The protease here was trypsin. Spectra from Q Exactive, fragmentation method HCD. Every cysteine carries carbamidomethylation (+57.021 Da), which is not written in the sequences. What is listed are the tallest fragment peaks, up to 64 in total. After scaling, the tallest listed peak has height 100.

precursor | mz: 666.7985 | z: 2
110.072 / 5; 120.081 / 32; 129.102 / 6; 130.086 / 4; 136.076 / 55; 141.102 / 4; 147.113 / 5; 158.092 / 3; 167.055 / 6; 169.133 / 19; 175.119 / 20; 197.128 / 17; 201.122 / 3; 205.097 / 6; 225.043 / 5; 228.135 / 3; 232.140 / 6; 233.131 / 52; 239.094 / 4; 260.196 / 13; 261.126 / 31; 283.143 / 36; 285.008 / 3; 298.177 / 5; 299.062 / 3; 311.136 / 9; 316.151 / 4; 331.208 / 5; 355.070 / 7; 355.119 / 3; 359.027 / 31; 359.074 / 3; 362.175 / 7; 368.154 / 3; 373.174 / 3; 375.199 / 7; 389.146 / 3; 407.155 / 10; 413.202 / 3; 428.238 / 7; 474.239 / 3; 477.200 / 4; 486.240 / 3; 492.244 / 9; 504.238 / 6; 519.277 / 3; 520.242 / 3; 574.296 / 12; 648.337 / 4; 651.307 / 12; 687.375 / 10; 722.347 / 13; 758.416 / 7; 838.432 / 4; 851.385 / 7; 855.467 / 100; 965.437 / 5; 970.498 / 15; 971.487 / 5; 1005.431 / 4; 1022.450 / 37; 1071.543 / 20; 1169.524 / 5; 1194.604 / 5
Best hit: YFGNEAFEAER, 99%
Modified residues: none | Formula: C60H81N15O20 | Monoisotopic mass: 1331.5782 Da | Share of listed intensity explained: 35% | Cleavages seen: 9 of 10 | Residues the ladder does not order: A9-E10
Ion assignments:
- 136.076: imm(Y)
- 1022.450: y9
- 283.143: a2
- 120.081: imm(F)
- 175.119: y1
- 722.347: y6
- 651.307: y5
- 311.136: b2
- 375.199: y3
- 851.385: y7
- 504.238: y4
- 965.437: y8
- 1169.524: y10
- 1005.431: y9-NH3
- 477.200: EAFE internal
- 486.240: y4-H2O
- 158.092: y1-NH3
- 368.154: b3